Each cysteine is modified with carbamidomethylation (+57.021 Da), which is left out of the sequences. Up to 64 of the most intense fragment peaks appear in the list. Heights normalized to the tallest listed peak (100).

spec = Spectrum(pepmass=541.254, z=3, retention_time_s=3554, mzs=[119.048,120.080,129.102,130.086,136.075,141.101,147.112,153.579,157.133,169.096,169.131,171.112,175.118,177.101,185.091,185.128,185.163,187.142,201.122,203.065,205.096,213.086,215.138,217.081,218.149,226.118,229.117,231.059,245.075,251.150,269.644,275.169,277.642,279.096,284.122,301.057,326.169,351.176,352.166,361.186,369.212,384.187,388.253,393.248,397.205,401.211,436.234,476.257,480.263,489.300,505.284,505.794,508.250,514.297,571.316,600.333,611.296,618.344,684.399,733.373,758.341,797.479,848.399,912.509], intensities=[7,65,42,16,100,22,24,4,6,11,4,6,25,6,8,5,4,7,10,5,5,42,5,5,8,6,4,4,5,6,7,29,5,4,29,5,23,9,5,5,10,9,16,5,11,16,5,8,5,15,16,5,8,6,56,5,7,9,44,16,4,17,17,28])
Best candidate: MKGFFYDDETLGAK (0.99)
PTMs: none
Chemical formula: C74H108N16O23S
Monoisotopic mass: 1620.7494 Da
Explained intensity: 41%
Backbone bonds with an ion: 9 of 13
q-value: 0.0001
Protein: Elongation factor G (fusA, A0A0K2G9I2)
Location: 181-194
Taxon: Nitrospira moscoviensis
Residues whose order the peaks leave open: M1-F5
Peak assignments: [(136.075, "Imm-Y"), (120.080, "Imm-F"), (129.102, "y1-H2O"), (275.169, "y3"), (147.112, "y1"), (848.399, "y8"), (733.373, "y7"), (130.086, "y1-NH3"), (388.253, "y4"), (489.300, "y5"), (201.122, "y2-NH3"), (618.344, "y6"), (218.149, "y2"), (611.296, "b5"), (600.333, "y6-H2O"), (352.166, "internal GFF")]

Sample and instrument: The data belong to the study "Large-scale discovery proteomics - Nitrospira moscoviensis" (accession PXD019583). Origin (species): Nitrospira moscoviensis. Sample conditions: run type: fraction series; strain: M-1; genome: NZ_CP011801.1; material: cells; medium: NOB mineral salts medium with nitrite; setting: membrane bioreactor, steady state; extract: soluble protein fraction, high pH reversed-phase fractionated; fraction: high pH fraction 4. The protease here was trypsin. Instrument: Q Exactive.